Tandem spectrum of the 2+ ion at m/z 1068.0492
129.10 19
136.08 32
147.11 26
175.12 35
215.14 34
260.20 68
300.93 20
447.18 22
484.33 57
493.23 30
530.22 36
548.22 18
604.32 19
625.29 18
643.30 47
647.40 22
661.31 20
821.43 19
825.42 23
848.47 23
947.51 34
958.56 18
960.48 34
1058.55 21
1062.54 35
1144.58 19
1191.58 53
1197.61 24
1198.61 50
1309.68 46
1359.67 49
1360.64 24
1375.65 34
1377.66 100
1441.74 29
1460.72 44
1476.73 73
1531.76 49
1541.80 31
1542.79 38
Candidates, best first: {"AFQTGVATGSATAFSYDIATR": "90%"}
Chemical formula: C94H143N25O32
Calculated monoisotopic mass: 2134.0331 Da
Precursor error: +23.8 ppm
Cleavages seen: 6 of 20
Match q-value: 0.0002
Precursor neutral mass: 2134.084 Da
Order not shown by the fragments: A1-V6, G9-A11, T12-F14, S15-T20
Peak assignments:
136.08 imm Y
175.12 y1
604.32 b6
643.30 y12-NH3++
825.42 y7
1144.58 y10
1197.61 y11-H2O
1359.67 y13
1460.72 y14
1531.76 y15
Likely also present: TSEETIVWEDGNEYPVIR, 2+, precursor 1069.02. Ions: b4 447.18, y4 484.33, y5 647.40, b6 661.31, y8 947.51, y9 1062.54, y10 1191.58, y11 1377.66, y12 1476.73

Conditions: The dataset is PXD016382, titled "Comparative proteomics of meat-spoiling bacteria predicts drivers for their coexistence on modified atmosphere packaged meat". Experimental condition: material: bacterial cells; medium: meat simulation medium; time: exponential growth phase. enzyme=trypsin. Peptides were fragmented with HCD and the spectra were recorded on Q Exactive HF-X.